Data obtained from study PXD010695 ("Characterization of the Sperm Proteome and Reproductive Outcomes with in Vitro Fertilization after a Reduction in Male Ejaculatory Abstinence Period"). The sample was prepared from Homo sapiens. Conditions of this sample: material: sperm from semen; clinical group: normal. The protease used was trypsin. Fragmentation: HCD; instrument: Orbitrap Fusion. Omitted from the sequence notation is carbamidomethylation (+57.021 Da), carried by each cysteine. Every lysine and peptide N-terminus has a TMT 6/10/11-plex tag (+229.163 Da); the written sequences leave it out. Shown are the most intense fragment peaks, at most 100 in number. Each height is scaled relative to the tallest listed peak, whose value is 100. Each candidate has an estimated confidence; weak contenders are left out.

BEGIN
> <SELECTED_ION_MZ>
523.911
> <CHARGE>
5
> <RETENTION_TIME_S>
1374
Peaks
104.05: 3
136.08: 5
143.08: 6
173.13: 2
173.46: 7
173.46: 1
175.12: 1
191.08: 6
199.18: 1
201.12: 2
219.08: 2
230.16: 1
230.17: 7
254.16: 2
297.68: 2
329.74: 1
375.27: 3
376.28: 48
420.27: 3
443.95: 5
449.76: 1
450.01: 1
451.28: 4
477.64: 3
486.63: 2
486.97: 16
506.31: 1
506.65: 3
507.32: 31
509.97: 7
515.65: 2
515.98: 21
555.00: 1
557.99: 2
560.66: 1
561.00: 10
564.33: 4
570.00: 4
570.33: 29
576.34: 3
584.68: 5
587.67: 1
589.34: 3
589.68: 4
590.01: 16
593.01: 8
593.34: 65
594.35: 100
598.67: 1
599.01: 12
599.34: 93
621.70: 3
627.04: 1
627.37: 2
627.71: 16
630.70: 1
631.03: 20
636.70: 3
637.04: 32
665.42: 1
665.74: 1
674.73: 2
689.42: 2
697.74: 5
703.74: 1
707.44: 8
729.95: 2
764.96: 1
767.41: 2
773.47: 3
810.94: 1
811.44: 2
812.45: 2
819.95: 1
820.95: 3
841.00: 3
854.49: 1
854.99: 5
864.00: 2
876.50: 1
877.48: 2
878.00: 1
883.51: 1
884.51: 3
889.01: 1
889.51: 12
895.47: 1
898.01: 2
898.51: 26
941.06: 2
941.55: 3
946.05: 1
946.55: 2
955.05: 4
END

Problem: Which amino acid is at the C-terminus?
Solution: Lysine [K].

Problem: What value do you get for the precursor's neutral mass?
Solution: The expression (m/z − 1.00728) × 5 evaluates to 2614.519 Da.

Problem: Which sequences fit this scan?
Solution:
1) KAQDKAESYSLISMK (0.99)

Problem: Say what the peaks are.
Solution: 376.28 -> y1 | 507.32 -> y2 | 254.16 -> y2 2+ | 594.35 -> y3 | 297.68 -> y3 2+ | 707.44 -> y4 | 329.74 -> b2 2+ | 451.28 -> b4 2+ | 420.27 -> b5 3+ | 443.95 -> b6 3+ | 729.95 -> b7 2+ | 486.97 -> b7 3+ | 773.47 -> b8 2+ | 515.98 -> b8 3+ | 854.99 -> b9 2+ | 570.33 -> b9 3+ | 898.51 -> b10 2+ | 599.34 -> b10 3+ | 955.05 -> b11 2+ | 637.04 -> b11 3+ | 674.73 -> b12 3+ | 703.74 -> b13 3+ | 576.34 -> y3-H2O | 689.42 -> y4-H2O | 889.51 -> b10-H2O 2+ | 946.05 -> b11-H2O 2+ | 946.55 -> b11-NH3 2+ | 173.13 -> int(SL-CO) | 191.08 -> int(SM-CO) | 201.12 -> int(SL) | 219.08 -> int(SM) | 104.05 -> Imm-M | 136.08 -> Imm-Y | 230.17 -> tag ion

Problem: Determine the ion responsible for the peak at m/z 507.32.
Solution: That's y2 at m/z 507.32, in other words the last 2 residues (MK), charge 1+.

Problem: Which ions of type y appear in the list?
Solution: y1, y2, y3 and y4.